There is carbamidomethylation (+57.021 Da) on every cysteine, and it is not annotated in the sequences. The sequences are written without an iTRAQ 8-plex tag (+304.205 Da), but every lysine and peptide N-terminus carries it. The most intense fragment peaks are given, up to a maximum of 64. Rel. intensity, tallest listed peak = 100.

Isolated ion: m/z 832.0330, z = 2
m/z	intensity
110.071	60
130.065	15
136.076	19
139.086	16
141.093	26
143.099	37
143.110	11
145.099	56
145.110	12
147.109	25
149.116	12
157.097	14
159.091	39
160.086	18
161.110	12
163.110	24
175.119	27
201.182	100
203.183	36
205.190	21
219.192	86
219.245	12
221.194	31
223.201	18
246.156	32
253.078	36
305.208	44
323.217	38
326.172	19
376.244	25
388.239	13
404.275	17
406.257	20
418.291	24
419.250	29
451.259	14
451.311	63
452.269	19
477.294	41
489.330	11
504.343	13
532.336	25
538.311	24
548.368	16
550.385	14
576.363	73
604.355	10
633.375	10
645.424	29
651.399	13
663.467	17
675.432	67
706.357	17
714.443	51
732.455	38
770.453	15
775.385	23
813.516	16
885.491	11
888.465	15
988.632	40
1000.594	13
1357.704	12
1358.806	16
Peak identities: 451.311 = y1 +K | 550.385 = y2 +V | 663.467 = y3 +L | 988.632 = y6 +PLD | 406.257 = b1 +T | 477.294 = b2 +A | 576.363 = b3 +V | 675.432 = b4 +V | 1000.594 = b7 +PLD | 548.368 = a3 | 326.172 = int. PLD
Possible identities: {"TAVVPLDLVK": "99%"}
Mods: only the fixed ones | Formula: C63[13C]14H135N17[15N]2O20 | Calculated mass: 1662.0541 Da | Mass error: -1.6 ppm | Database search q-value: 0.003 | Protein match: Phosphate carrier protein, mitochondrial (C7M84_008017, A0A3R7MZV2) | Organism: Penaeus vannamei | Neutral mass: 1662.051 Da | Specificity: one end was not made by the enzyme | Residues the ladder does not order: P5-D7

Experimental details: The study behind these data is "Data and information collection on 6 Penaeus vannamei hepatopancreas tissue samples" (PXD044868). The sample under study is from Penaeus vannamei. Sample details: material: hepatopancreas; treatment: white spot syndrome virus infection; time: 12 h post infection. Proteins were proteolysed with trypsin. Tandem mass spectra were obtained on Q Exactive HF.